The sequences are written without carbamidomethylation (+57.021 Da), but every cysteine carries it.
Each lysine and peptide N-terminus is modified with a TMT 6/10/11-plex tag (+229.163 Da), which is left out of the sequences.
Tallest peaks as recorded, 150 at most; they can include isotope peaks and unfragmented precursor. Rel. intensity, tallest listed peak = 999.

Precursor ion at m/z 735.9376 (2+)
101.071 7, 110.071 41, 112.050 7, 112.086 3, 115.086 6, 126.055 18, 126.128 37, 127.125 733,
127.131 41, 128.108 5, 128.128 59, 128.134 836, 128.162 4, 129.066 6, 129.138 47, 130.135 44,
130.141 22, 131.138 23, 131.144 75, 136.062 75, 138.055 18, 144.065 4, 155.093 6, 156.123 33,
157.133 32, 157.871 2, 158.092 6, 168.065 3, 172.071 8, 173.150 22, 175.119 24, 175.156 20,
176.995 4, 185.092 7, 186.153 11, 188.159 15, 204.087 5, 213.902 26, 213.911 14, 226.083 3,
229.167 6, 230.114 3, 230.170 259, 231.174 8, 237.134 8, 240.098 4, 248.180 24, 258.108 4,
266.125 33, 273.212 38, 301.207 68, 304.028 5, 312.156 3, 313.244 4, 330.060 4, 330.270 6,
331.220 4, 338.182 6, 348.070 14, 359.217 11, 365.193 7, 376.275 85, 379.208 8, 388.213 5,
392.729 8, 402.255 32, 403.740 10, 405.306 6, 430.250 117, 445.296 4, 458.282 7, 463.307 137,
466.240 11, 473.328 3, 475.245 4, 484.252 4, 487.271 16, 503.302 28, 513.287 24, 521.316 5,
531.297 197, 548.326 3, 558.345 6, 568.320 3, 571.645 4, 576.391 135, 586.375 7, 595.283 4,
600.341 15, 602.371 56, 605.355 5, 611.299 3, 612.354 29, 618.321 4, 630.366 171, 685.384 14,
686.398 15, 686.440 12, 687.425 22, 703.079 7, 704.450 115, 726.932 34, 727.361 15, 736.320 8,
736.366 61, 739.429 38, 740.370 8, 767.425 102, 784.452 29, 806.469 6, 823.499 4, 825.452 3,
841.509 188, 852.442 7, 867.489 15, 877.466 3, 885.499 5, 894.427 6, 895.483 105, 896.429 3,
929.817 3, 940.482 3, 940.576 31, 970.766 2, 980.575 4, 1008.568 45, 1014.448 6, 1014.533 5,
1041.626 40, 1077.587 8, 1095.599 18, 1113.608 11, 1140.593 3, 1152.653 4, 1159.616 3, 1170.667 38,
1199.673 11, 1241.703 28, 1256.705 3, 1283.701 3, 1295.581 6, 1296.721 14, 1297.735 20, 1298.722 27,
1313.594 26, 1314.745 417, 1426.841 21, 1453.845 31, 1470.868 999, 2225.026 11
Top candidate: AETVHQLSK, probability 0.99
Elemental formula: C59[13C]8H113N15[15N]2O19
Cleavages seen: 8 of 8
Termini: one end was not made by the enzyme
Stretches of unproven order: none
Ions assigned: 376.275 -> y1+, 463.307 -> y2+, 576.391 -> y3+, 704.450 -> y4+, 841.509 -> y5+, 940.576 -> y6+, 1041.626 -> y7+, 521.316 -> y7++, 1170.667 -> y8+, 301.207 -> b1+, 430.250 -> b2+, 531.297 -> b3+, 630.366 -> b4+, 767.425 -> b5+, 895.483 -> b6+, 1008.568 -> b7+, 1095.599 -> b8+, 445.296 -> y2-H2O+, 686.440 -> y4-H2O+, 687.425 -> y4-NH3+, 823.499 -> y5-H2O+, 1152.653 -> y8-H2O+, 513.287 -> b3-H2O+, 612.354 -> b4-H2O+, 877.466 -> b6-H2O+, 1077.587 -> b8-H2O+, 273.212 -> a1+, 402.255 -> a2+, 503.302 -> a3+, 602.371 -> a4+, 739.429 -> a5+, 867.489 -> a6+, 980.575 -> a7+, 726.932 -> prec-H2O++, 1470.868 -> prec+, 237.134 -> VH internal, 266.125 -> HQ internal, 338.182 -> TVH internal, 365.193 -> VHQ internal, 379.208 -> HQL internal, 466.240 -> TVHQ internal, 101.071 -> imm Q, 110.071 -> imm H, 230.170 -> cleaved tag, 126.128 -> reporter ion, 127.125 -> reporter ion, 127.131 -> reporter ion, 128.128 -> reporter ion, 128.134 -> reporter ion, 129.138 -> reporter ion, 130.135 -> reporter ion, 130.141 -> reporter ion, 131.138 -> reporter ion, 131.144 -> reporter ion, 231.174 -> cleaved tag isotope

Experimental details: The analysed material came from Homo sapiens. The protein sample was treated with trypsin for digestion. Source instrument: Q Exactive HF-X. The peak lists were processed by MaxQuant, which moves fragments of known charge to their 1+ m/z.